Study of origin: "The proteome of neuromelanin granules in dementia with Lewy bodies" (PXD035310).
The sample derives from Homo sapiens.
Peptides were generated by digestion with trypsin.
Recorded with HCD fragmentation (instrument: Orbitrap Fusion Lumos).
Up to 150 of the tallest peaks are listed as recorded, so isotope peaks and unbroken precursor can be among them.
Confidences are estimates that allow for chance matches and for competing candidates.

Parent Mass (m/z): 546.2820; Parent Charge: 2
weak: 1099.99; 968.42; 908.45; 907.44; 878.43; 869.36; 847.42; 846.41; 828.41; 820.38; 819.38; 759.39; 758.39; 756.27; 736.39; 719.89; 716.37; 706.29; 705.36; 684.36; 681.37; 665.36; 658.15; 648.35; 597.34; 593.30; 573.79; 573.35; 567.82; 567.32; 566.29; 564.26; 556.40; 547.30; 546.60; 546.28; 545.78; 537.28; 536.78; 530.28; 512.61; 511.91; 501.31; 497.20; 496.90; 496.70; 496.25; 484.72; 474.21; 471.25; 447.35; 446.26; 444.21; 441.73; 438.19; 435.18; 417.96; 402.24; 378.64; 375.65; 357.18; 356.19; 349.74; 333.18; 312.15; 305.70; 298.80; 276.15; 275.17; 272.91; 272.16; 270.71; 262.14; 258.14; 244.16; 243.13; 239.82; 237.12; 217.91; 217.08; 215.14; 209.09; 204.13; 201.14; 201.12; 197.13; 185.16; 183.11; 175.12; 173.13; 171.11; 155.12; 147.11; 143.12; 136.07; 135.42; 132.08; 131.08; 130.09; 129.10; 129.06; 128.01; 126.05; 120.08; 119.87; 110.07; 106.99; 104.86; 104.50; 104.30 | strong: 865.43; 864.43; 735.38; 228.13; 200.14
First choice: [+57.0215]-GLESTTLADK
Est. probability: 65%
Competing matches: anything else (prob. 35%)
Measured neutral mass: 1090.549 Da
What each peak is: y1 147.11 | y2 262.14 | y3 333.18 | y4 446.26 | y6 648.35 | y7 735.38 | y8 864.43 | b2 228.13 | b3 357.18 | b4 444.21 | b7 759.39 | y1-H2O 129.10 | y1-NH3 130.09 | y5-NH3 530.28 | y8-H2O 846.41 | a2 200.14 | parent 2+ 546.28 | int(TL-H2O) 197.13 | int(TL) 215.14 | int(ES) 217.08 | int(LE) 243.13 | a2 M+1 201.14 | y7 M+1 736.39 | y8-H2O M+1 847.42 | y8 M+1 865.43